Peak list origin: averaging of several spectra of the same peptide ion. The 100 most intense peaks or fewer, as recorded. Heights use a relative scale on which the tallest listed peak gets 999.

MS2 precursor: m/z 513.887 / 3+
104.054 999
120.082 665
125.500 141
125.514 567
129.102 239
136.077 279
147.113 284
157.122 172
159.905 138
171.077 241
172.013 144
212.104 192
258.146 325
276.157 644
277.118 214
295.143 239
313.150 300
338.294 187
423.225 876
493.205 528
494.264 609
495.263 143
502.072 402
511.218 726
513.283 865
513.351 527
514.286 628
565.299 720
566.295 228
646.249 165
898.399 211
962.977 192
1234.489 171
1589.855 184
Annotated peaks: 147.113: y1+ +K; 276.157: y2+ +E; 423.225: y3+ +F; 494.264: y4+ +A; 565.299: y5+ +A; 898.399: y8+ +SDM; 511.218: b5+; 129.102: y1-H2O+; 258.146: y2-H2O+; 493.205: b5-H2O+; 171.077: a2+; 212.104: internal PN; 277.118: internal FE; 295.143: internal PNT-H2O; 313.150: internal PNT; 646.249: internal PNTMSD; 104.054: Imm-M; 120.082: Imm-F; 495.263: y4+ isotope; 566.295: y5+ isotope
ID: Q(-17.03)SPNTMSDMAAFEK
ID confidence: confident, 99%
PTMs: cyclisation to pyroglutamate on Q1
Molecular formula: C64H98N16O24S2
Backbone bonds with an ion: 7 of 13
Protein: Cytochrome bo(3) ubiquinol oxidase subunit 2 (cyoA, P0ABJ1)
Position in protein: 240-253
Residues whose order the peaks leave open: Q1-T5, S7-M9

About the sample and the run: Taxonomy: Escherichia coli. Fragmentation used: HCD.